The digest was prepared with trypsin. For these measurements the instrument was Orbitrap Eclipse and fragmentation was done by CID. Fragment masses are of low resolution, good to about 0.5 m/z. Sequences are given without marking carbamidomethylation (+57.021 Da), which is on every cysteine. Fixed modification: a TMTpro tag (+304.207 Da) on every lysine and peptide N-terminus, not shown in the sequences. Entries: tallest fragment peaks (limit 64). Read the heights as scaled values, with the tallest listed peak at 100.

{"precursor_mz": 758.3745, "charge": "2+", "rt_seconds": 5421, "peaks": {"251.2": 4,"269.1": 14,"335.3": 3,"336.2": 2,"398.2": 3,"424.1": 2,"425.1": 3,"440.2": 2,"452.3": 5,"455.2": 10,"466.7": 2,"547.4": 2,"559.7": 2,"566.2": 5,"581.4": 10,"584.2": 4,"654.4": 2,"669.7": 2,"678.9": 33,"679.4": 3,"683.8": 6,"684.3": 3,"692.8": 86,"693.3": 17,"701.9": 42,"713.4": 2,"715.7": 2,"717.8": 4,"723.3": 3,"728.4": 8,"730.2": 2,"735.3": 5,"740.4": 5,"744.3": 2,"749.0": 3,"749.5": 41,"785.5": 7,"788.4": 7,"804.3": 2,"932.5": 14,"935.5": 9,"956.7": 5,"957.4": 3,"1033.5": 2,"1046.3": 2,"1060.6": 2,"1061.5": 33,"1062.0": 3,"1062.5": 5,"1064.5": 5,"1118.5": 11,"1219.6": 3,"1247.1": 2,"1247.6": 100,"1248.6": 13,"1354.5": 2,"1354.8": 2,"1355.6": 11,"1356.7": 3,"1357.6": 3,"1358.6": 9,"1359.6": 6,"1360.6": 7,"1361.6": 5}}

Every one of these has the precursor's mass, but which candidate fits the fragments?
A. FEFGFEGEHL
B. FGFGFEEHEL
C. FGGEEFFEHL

The answer is A, FEFGFEGEHL. Matched ions (b and y): 16 for A, 6 for B and 8 for C.

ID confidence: 99%
Identified fragments:
m/z 251.2: y2-H2O
m/z 269.1: y2
m/z 398.2: y3
m/z 452.3: b1
m/z 455.2: y4
m/z 566.2: y5-H2O
m/z 581.4: b2
m/z 584.2: y5
m/z 692.8: b9 2+
m/z 713.4: y6-H2O
m/z 728.4: b3
m/z 749.5: parent-H2O 2+
m/z 785.5: b4
m/z 788.4: y7
m/z 932.5: b5
m/z 935.5: y8
m/z 1061.5: b6
m/z 1064.5: y9
m/z 1118.5: b7
m/z 1219.6: a8
m/z 1247.6: b8
m/z 1248.6: b8 isotope